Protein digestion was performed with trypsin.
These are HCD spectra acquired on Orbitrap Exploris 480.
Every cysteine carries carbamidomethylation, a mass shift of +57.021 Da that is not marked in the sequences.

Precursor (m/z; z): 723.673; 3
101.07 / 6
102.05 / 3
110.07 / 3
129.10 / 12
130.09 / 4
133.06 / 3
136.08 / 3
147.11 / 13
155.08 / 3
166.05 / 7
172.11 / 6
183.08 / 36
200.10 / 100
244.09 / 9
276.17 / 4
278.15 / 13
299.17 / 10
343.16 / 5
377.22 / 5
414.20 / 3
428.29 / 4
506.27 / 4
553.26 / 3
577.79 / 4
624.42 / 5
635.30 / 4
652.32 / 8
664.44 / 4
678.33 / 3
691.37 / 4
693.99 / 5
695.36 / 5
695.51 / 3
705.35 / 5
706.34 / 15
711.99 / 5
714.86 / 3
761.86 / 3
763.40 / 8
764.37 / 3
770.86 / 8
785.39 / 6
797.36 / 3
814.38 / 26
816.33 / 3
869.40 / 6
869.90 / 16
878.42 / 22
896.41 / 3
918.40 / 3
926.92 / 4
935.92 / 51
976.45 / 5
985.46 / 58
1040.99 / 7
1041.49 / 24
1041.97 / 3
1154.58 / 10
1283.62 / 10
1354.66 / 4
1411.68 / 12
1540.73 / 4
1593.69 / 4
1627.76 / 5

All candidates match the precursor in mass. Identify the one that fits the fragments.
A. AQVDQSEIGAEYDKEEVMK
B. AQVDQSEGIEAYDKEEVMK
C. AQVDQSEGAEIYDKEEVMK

C: AQVDQSEGAEIYDKEEVMK. The b and y ions that match come to 19 for A, 20 for B and 23 for C.

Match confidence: very strong, 99%
Fragment ions: 147.11: y1 | 278.15: y2 | 377.22: y3 | 506.27: y4 | 635.30: y5 | 763.40: y6 | 878.42: y7 | 1041.49: y8 | 1154.58: y9 | 577.79: y9^2 | 1283.62: y10 | 1354.66: y11 | 1411.68: y12 | 706.34: y12^2 | 1540.73: y13 | 770.86: y13^2 | 1627.76: y14 | 814.38: y14^2 | 935.92: y16^2 | 985.46: y17^2 | 200.10: b2 | 299.17: b3 | 414.20: b4 | 129.10: y1-18 | 130.09: y1-17 | 761.86: y13-18^2 | 869.40: y15-18^2 | 869.90: y15-17^2 | 926.92: y16-18^2 | 976.45: y17-18^2 | 183.08: b2-17 | 172.11: a2 | 244.09: internal DQ | 343.16: internal QVD | 101.07: imm(Q) | 102.05: imm(E) | 136.08: imm(Y)